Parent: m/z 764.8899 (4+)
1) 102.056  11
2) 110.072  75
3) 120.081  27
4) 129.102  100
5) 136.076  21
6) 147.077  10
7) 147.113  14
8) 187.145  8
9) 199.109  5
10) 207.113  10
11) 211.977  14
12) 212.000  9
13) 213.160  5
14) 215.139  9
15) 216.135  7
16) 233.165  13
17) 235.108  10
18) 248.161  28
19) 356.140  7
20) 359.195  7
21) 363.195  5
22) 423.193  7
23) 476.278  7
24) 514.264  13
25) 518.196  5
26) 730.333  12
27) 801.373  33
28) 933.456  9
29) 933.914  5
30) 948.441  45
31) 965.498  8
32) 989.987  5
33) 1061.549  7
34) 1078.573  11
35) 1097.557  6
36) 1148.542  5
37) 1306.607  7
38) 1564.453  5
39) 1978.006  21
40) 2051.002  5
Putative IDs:
1. KSFLTSAETLIHGDLHTGSIFASEHETK (90%)
Elemental formula: C135H210N36O45
Calculated monoisotopic mass: 3055.5251 Da
Mass error: +1.8 ppm
Intensity explained: 81%
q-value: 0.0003
Protein match: Methylthioribose kinase (mtnK, O31663)
Protein's organism: Bacillus subtilis
Residues whose order the peaks leave open: K1-S2, F3-L4, T5-T9, H12-H16, T17-G18, S19-I20, S23-E24, H25-E26
Fragment annotation: {"102.056": "immonium E", "110.072": "immonium H", "120.081": "immonium F", "129.102": "y1-H2O", "147.113": "y1", "187.145": "internal-LT-CO", "199.109": "b2-NH3", "207.113": "internal-SF-CO", "215.139": "internal-LT", "216.135": "b2", "235.108": "internal-SF", "248.161": "y2", "359.195": "y3-H2O", "476.278": "b4", "514.264": "y4", "730.333": "y6", "801.373": "y7", "933.456": "y17^2+", "948.441": "y8", "965.498": "b9", "989.987": "y18^2+", "1061.549": "b10-NH3", "1078.573": "b10", "1148.542": "y10", "1306.607": "y12", "1978.006": "b19-H2O"}

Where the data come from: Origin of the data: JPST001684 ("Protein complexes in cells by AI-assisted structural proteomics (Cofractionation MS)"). Sample organism: Bacillus subtilis subsp. subtilis str. 168. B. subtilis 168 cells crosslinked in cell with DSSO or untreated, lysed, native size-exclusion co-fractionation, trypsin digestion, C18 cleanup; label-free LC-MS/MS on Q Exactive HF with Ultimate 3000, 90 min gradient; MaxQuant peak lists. Recorded for this sample: strain: 168. The enzyme used for digestion was trypsin.